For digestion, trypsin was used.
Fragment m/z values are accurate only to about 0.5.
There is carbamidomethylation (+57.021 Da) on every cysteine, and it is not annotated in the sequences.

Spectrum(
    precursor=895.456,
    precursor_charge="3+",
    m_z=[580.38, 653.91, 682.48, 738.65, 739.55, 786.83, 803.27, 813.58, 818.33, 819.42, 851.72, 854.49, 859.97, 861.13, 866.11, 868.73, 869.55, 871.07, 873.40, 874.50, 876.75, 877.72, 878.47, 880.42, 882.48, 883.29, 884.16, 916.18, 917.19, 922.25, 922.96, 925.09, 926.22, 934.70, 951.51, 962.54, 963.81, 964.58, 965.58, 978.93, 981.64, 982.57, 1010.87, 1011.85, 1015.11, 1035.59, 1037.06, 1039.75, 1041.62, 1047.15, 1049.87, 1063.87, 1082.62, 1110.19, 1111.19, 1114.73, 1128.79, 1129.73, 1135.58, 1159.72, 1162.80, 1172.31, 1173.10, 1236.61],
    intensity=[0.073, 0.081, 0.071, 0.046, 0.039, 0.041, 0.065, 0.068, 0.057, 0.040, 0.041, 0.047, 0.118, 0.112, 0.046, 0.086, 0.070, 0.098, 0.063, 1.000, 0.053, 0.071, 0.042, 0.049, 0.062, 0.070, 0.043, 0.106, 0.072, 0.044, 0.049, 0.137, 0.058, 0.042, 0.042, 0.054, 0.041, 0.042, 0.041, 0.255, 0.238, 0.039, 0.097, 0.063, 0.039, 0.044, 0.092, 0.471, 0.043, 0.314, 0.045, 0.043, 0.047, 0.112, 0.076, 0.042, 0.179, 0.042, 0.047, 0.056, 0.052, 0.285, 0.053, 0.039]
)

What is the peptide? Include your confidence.
DLLSYMLQDELGFPVTTHALQHR
Est. probability: 99%

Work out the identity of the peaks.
{"653.91": "y11(2+)", "682.48": "y12(2+)", "916.18": "y16-H2O(2+)", "925.09": "y16(2+)", "964.58": "b8", "981.64": "y17(2+)", "1047.15": "y18(2+)", "1128.79": "y19(2+)", "1159.72": "y10", "1172.31": "y20(2+)"}

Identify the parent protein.
Heat shock protein beta-1 (CGI_10017582, K1R1K6), residues 22 to 44; the same sequence is also encoded elsewhere (other genes: 2).

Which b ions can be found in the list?
b8.

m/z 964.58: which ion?
m/z 964.58 is identified as b8, representing the first 8 residues (DLLSYMLQ), charge 1+.